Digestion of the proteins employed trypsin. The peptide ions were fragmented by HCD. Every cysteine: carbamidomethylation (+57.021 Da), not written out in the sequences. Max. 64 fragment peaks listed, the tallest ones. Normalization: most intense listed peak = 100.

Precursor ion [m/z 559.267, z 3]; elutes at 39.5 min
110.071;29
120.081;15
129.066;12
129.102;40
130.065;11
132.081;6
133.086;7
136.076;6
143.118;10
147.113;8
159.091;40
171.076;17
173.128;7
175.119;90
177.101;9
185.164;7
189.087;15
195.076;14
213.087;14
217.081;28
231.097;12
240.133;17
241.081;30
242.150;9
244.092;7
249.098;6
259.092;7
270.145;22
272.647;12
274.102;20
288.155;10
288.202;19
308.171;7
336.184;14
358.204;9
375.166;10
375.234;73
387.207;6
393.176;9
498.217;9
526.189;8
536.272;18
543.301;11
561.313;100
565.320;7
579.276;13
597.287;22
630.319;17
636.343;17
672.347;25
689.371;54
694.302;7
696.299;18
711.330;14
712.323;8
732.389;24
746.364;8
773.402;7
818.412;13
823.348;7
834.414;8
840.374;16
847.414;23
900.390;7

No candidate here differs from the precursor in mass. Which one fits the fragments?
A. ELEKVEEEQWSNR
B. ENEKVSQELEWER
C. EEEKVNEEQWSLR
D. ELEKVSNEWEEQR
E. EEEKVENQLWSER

It's C: EEEKVNEEQWSLR. b and y ions matched to peaks: 1 for A, 2 for B, 7 for C, 1 for D and 3 for E.

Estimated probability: 99%
Peak identities: immonium W at 159.091, y1 at 175.119, a2 at 231.097, b2-18 at 241.081, internal-NE at 244.092, b2 at 259.092, y4-17(2+) at 272.647, y2 at 288.202, y5-18(2+) at 336.184, y3-17 at 358.204, y3 at 375.234, b4-18 at 498.217, y4-18 at 543.301, y4 at 561.313, b5-18 at 597.287, y5-17 at 672.347, y5 at 689.371, b6-18 at 711.330, y6 at 818.412, b7-18 at 840.374